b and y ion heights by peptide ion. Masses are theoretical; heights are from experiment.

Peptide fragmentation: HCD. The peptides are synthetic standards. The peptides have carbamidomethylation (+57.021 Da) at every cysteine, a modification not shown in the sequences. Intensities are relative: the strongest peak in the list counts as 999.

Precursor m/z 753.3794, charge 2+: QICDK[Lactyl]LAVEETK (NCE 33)
147.11: 722 [y1] / 242.15: 243 [b2] / 248.16: 762 [y2] / 377.20: 238 [y3] / 506.25: 761 [y4] / 605.31: 598 [y5] / 676.35: 999 [y6] / 717.32: 88 [b5]
789.44: 451 [y7] / 1104.58: 145 [y9]

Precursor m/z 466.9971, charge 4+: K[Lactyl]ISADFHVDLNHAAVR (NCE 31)
137.60: 10 [y2 2+] / 175.12: 500 [y1] / 201.12: 410 [b3 2+] / 274.19: 62 [y2] / 277.16: 550 [y5 2+] / 314.21: 801 [b2] / 334.19: 65 [y6 2+] / 345.22: 703 [y3]
377.87: 196 [y10 3+] / 390.73: 179 [y7 2+] / 401.24: 62 [b3] / 416.26: 879 [y4] / 426.89: 55 [y11 3+] / 436.22: 140 [b7 2+] / 448.24: 999 [y8 2+] / 465.24: 234 [y12 3+]
472.28: 61 [b4] / 488.92: 59 [y13 3+] / 497.78: 230 [y9 2+] / 517.93: 627 [y14 3+] / 543.27: 68 [b9 2+] / 553.32: 370 [y5] / 564.29: 28 [b15 3+] / 566.30: 332 [y10 2+]
587.30: 72 [b5] / 599.81: 31 [b10 2+] / 639.84: 93 [y11 2+] / 656.83: 97 [b11 2+] / 667.36: 96 [y6] / 697.35: 275 [y12 2+] / 732.87: 65 [y13 2+] / 734.37: 96 [b6]
776.39: 62 [y14 2+] / 780.45: 161 [y7] / 895.47: 175 [y8] / 994.54: 26 [y9]

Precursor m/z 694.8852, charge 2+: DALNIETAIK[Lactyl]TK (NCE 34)
147.11: 85 [y1] / 187.07: 533 [b2] / 248.16: 177 [y2] / 300.16: 352 [b3] / 367.23: 18 [y6 2+] / 414.20: 326 [b4] / 448.28: 673 [y3] / 527.28: 130 [b5]
561.36: 282 [y4] / 632.40: 274 [y5] / 656.33: 17 [b6] / 733.45: 582 [y6] / 828.41: 24 [b8] / 862.49: 999 [y7] / 975.57: 435 [y8] / 1089.61: 408 [y9]
1202.70: 27 [y10]

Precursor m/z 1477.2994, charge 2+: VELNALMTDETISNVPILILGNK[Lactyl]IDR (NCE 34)
175.12: 283 [y1] / 229.12: 106 [b2] / 290.15: 29 [y2] / 342.20: 27 [b3] / 403.23: 52 [y3] / 456.25: 43 [b4] / 527.28: 158 [b5] / 640.37: 86 [b6]
771.41: 47 [b7] / 774.41: 294 [y6] / 887.49: 332 [y7] / 1000.58: 180 [y8] / 1113.66: 154 [y9] / 1323.80: 999 [y11] / 1422.87: 116 [y12] / 1536.91: 125 [y13]
1623.94: 308 [y14] / 1737.03: 105 [y15] / 1838.07: 72 [y16] / 1967.12: 41 [y17]

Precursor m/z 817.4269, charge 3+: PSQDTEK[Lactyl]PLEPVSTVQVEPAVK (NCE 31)
147.11: 685 [y1] / 159.11: 114 [y3 2+] / 185.09: 96 [b2] / 313.15: 118 [b3] / 385.72: 34 [y7 2+] / 414.27: 999 [y4] / 428.18: 365 [b4] / 429.70: 234 [b7 2+]
478.22: 383 [b8 2+] / 529.23: 26 [b5] / 529.30: 71 [y10 2+] / 534.76: 23 [b9 2+] / 543.31: 219 [y5] / 599.29: 210 [b10 2+] / 627.36: 248 [y12 2+] / 642.38: 327 [y6]
697.35: 114 [b12 2+] / 770.44: 942 [y7] / 791.39: 37 [b14 2+] / 840.92: 85 [b15 2+] / 858.38: 802 [b7] / 869.51: 516 [y8] / 954.48: 153 [b17 2+] / 970.56: 46 [y9]
1057.59: 688 [y10] / 1068.52: 134 [b9] / 1069.56: 32 [y19 2+] / 1197.56: 485 [b10] / 1253.71: 602 [y12] / 1495.84: 82 [y14]

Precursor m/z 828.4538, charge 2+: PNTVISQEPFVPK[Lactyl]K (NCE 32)
147.11: 383 [y1] / 212.10: 277 [b2] / 313.15: 566 [b3] / 347.23: 124 [y2] / 412.22: 404 [b4] / 444.28: 999 [y3] / 543.35: 25 [y4] / 566.31: 21 [y9 2+]
612.34: 89 [b6] / 740.39: 35 [b7] / 787.47: 181 [y6] / 869.44: 150 [b8] / 916.51: 34 [y7] / 966.49: 187 [b9] / 1044.57: 15 [y8] / 1113.56: 14 [b10]
1131.60: 150 [y9] / 1212.63: 82 [b11] / 1244.69: 115 [y10] / 1343.76: 30 [y11] / 1558.85: 5 [y13]

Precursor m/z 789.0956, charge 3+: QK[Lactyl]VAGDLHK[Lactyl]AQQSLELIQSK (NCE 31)
147.11: 351 [y1] / 234.14: 699 [y2] / 329.18: 711 [b2] / 362.20: 999 [y3] / 428.25: 440 [b3] / 475.29: 726 [y4] / 499.29: 18 [b4] / 556.31: 116 [b5]
588.37: 248 [y5] / 660.85: 57 [b11 2+] / 671.34: 79 [b6] / 717.41: 396 [y6] / 722.90: 40 [y12 2+] / 724.88: 264 [b12 2+] / 768.39: 66 [b13 2+] / 784.42: 239 [b7]
791.43: 184 [y13 2+] / 830.50: 204 [y7] / 847.98: 144 [y14 2+] / 889.46: 53 [b15 2+] / 917.53: 418 [y8] / 934.00: 370 [y16 2+] / 969.52: 520 [y17 2+] / 1019.05: 827 [y18 2+]
1045.59: 149 [y9] / 1119.11: 164 [y19 2+] / 1173.65: 210 [y10] / 1192.63: 17 [b10] / 1244.68: 337 [y11] / 1444.80: 12 [y12]